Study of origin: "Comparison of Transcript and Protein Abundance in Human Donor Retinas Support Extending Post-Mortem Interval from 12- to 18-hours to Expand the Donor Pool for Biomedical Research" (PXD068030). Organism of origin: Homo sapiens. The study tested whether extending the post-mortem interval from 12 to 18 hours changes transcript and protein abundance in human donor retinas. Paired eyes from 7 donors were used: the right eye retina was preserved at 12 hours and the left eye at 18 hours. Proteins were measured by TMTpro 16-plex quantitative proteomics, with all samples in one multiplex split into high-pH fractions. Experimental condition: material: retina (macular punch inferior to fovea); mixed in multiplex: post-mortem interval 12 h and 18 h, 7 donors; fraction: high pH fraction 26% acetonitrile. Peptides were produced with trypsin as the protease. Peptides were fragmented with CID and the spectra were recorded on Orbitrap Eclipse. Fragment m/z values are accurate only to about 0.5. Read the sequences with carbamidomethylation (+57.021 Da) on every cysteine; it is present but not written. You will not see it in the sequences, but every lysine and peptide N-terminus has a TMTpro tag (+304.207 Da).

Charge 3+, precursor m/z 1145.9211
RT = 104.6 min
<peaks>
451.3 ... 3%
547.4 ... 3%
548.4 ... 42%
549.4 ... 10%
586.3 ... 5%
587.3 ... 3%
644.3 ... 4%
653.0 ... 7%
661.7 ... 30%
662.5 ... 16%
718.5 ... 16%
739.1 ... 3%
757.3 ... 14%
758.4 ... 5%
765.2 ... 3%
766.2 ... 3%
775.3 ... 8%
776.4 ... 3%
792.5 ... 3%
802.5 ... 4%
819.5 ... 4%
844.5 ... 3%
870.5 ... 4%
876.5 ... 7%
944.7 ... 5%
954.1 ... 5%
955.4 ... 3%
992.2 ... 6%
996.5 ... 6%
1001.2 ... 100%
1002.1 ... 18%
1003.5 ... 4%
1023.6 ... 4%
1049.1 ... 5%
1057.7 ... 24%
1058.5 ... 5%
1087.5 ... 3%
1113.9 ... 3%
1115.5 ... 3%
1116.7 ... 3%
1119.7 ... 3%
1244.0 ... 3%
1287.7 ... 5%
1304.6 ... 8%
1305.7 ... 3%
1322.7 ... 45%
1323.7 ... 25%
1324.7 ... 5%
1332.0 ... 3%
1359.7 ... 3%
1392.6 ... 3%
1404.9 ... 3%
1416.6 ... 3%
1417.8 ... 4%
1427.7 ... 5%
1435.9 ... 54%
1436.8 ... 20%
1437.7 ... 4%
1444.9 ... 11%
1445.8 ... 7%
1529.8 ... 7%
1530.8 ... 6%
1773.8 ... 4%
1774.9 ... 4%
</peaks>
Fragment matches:
ion	m/z
y1	451.3
y2	548.4
y5	819.5
y6	876.5
y7	1023.6
y10	1322.7
y11	1435.9
y11(2+)	718.5
y15(2+)	954.1
b5	792.5
b7	996.5
b9	1287.7
b10	1416.6
b11	1529.8
b13	1773.8
b14(2+)	944.7
b15(2+)	1001.2
b16(2+)	1057.7
b24(2+)	1444.9
y5-NH3	802.5
y11-H2O	1417.8
y10(2+) or y3	661.7
y2+i	549.4
y10+i	1323.7
y11+i	1436.8
b11+i	1530.8
b13+i	1774.9
Top candidate: GDDLSGFYQEIDENILPSDFGGTLPK [99%]
Modifications: only the fixed ones
Formula: C142[13C]14H237N31[15N]4O51
Calculated mass: 3434.7379 Da
Mass error: +1.0 ppm
Intensity explained: 71%
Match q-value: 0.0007
Protein: Retinaldehyde-binding protein 1 (RLBP1, P12271)
Neutral mass: 3434.741 Da
Cleavage: one end was not made by the enzyme
Order not shown by the fragments: G1-S5, G6-F7, Y8-Q9, D12-E13, P17-D19, G22-L24